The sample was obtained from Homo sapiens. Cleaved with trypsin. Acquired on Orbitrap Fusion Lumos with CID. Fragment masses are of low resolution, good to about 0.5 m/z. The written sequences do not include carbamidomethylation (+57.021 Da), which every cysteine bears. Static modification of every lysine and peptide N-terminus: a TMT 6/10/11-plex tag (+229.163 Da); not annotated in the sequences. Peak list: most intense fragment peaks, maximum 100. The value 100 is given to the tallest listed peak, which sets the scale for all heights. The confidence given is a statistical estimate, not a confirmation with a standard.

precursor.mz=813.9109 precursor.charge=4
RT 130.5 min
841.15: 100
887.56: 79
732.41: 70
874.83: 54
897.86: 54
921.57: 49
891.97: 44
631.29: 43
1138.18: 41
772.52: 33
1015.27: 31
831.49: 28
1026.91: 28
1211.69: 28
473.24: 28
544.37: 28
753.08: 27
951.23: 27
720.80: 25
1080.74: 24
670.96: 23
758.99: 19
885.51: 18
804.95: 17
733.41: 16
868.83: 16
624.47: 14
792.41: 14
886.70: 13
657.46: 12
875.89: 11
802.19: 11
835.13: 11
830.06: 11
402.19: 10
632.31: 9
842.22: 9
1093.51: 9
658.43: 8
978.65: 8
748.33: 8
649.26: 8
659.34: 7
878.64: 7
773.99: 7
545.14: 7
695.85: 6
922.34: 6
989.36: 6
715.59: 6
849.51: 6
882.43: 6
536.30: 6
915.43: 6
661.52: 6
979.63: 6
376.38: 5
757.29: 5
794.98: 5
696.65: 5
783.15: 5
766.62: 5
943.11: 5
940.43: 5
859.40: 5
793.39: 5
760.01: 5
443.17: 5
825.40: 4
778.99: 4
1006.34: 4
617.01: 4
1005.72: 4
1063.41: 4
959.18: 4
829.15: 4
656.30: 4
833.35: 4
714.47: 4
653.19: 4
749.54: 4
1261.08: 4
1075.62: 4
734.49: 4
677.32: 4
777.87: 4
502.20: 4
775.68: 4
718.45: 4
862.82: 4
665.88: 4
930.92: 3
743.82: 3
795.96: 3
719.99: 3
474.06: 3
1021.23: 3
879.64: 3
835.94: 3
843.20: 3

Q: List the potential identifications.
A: {"GDGAELIWDKDDPSAMDFVTSAANLR": 0.99}

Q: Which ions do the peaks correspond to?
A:
* 402.19 = b_2 or y_3
* 473.24 = y_4
* 474.06 = y_4 iso1
* 544.37 = y_5
* 631.29 = y_6
* 632.31 = y_6 iso1
* 732.41 = y_7
* 733.41 = y_7 iso1
* 772.52 = b_6 or b_10²⁺
* 830.06 = b_11²⁺
* 831.49 = y_8
* 885.51 = b_7
* 886.70 = b_7 iso1
* 887.56 = b_12²⁺
* 951.23 = y_24³⁺
* 978.65 = y_9
* 1015.27 = b_15²⁺
* 1080.74 = b_16²⁺
* 1093.51 = y_10
* 1138.18 = b_17²⁺
* 1211.69 = b_18²⁺

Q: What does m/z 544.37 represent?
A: m/z 544.37 is identified as y_5, representing the last 5 residues (AANLR), charge 1+.

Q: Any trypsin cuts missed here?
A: No cut occurred after K10, so the count is 1.

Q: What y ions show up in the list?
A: y4, y5, y6, y7, y8, y9, y10 and y24.